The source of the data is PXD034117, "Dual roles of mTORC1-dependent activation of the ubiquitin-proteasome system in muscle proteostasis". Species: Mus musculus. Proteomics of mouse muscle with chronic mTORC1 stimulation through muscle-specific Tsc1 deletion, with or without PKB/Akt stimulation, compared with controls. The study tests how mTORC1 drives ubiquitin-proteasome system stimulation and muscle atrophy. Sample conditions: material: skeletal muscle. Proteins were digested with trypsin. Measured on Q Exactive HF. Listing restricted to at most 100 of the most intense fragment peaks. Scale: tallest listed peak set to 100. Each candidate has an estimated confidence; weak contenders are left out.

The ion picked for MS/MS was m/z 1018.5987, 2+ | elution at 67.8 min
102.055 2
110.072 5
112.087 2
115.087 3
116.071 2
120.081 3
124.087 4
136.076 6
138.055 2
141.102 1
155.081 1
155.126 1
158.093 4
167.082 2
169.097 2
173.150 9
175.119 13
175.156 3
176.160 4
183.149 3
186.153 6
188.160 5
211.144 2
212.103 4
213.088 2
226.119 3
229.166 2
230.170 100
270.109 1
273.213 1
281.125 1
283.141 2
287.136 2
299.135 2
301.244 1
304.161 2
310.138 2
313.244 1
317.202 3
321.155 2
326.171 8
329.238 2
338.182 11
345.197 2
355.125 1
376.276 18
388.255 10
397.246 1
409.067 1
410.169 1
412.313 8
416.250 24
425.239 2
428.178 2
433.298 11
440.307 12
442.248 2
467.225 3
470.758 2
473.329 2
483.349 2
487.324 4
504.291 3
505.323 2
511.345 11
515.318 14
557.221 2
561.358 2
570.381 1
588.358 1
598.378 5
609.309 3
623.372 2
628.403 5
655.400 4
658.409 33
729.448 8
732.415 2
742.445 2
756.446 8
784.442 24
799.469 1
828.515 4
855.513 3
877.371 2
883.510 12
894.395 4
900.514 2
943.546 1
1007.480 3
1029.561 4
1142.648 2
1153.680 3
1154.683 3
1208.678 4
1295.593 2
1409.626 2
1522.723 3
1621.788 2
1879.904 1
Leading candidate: [TMT6plex]-PLASGEVPLDVAPQGK[TMT6plex] (very high)
Chemical formula: C86[13C]8H156N20[15N]2O27
Error: +5.4 ppm
Intensity explained: 55%
Cleavages seen: 13 of 15
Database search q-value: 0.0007
Organism: Escherichia coli
Fragment ions:
- 230.170: cleaved tag
- 658.409: y4
- 784.442: b6
- 376.276: y1
- 883.510: b7
- 440.307: b2
- 433.298: y2
- 511.345: b3
- 412.313: a2
- 729.448: y5
- 756.446: a6
- 326.171: int. EVP
- 598.378: b4
- 828.515: y6
- 655.400: b5
- 1208.678: b10
- 1154.683: y9 M+1
- 1153.680: y9
- 855.513: a7
- 561.358: y3
- 283.141: int. PQG
- 483.349: a3
- 425.239: int. VPLD
- 102.055: Imm-E
- 943.546: y7
- 570.381: a4